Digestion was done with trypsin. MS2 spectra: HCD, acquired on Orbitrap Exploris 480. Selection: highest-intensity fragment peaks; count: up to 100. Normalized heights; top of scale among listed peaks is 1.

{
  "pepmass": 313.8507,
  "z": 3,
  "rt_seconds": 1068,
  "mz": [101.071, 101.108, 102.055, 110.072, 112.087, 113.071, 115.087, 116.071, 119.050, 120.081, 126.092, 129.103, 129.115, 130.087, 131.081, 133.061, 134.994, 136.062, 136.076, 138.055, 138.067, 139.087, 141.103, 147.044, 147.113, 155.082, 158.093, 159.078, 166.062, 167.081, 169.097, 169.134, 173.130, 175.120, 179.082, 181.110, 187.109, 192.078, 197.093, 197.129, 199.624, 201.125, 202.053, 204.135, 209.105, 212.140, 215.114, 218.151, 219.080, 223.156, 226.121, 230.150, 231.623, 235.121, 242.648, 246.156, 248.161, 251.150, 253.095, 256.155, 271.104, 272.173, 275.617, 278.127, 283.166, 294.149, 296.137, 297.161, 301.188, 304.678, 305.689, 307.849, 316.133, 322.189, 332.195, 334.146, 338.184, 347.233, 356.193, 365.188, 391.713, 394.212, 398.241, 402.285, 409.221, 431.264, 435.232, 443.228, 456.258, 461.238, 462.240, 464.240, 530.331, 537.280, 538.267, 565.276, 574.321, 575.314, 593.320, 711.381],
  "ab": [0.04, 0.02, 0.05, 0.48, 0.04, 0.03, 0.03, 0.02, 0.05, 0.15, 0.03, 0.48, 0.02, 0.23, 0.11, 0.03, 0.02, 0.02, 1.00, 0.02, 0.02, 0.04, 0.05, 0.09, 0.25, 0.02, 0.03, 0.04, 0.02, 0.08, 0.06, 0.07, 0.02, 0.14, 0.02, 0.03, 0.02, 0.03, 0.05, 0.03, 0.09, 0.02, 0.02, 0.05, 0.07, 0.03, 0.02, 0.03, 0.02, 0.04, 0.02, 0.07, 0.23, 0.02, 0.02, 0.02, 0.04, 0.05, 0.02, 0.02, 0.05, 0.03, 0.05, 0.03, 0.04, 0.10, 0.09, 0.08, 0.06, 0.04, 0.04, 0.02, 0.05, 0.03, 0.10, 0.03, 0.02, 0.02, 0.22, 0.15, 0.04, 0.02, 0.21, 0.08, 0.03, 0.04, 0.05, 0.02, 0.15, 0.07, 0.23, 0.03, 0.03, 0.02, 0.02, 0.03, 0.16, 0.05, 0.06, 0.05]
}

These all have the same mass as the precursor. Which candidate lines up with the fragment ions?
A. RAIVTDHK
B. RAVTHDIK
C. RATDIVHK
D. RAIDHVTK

Which one? D, RAIDHVTK. Looking at matched b and y ions, we get 1 for A, 2 for B, 1 for C and 7 for D.

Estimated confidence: 0.95
Peak annotations: 147.113 -> y1, 248.161 -> y2, 347.233 -> y3, 242.648 -> y4++, 456.258 -> b4, 593.320 -> b5, 297.161 -> b5++, 129.103 -> y1-H2O, 130.087 -> y1-NH3, 230.150 -> y2-H2O, 116.071 -> y2-NH3++, 338.184 -> b6-NH3++, 129.115 -> a1, 307.849 -> p-H2O+++, 101.108 -> Imm-K, 110.072 -> Imm-H, 112.087 -> Imm-R-NH3
Apparently also in the isolation window: ASAHLEGGAK (3+), giving 159.078 -> b2, 218.151 -> y2, 332.195 -> y4, 461.238 -> y5, 574.321 -> y6, 711.381 -> y7